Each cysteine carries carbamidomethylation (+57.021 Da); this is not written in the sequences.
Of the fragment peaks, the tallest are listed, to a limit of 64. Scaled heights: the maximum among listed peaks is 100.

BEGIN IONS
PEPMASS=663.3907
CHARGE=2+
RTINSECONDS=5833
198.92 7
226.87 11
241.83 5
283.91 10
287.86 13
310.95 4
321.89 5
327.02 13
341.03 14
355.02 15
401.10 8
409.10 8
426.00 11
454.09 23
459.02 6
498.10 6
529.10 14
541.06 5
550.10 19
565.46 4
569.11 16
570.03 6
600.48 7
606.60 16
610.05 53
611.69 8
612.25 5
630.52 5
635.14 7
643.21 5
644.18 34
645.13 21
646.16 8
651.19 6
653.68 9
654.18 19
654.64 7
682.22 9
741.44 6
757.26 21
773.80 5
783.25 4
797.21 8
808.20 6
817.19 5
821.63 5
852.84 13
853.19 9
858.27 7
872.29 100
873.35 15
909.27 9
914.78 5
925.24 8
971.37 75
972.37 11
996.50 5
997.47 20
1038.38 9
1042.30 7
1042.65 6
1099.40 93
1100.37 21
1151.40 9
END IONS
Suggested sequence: LLGAVDLDQILR, 99%
PTMs: none | Elemental formula: C59H104N16O18 | Calculated monoisotopic mass: 1324.7715 Da | Cleavages seen: 11 of 11 | Residues the ladder does not order: none
Ions assigned: 872.29 (y7); 1099.40 (y10); 971.37 (y8); 644.18 (y5); 454.09 (b5); 1100.37 (y10+i); 757.26 (y6); 550.10 (y10²⁺); 606.60 (y11²⁺); 569.11 (b6); 873.35 (y7+i); 355.02 (b4); 529.10 (y4); 327.02 (a4); 287.86 (y2); 972.37 (y8+i); 226.87 (b2); 283.91 (b3); 682.22 (b7); 1151.40 (b11); 1038.38 (b10); 925.24 (b9); 797.21 (b8); 401.10 (y3); 198.92 (a2); 1042.30 (y9); 570.03 (b6+i)

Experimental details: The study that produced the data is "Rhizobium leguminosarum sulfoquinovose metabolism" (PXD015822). This sample is of Rhizobium cf. leguminosarum origin. Conditions of this sample: material: whole cell lysate; treatment: sulfoquinovose. The digestion used trypsin. Spectra were recorded on LTQ Orbitrap Elite using CID fragmentation. The fragment scans are low resolution (about ±0.5 m/z).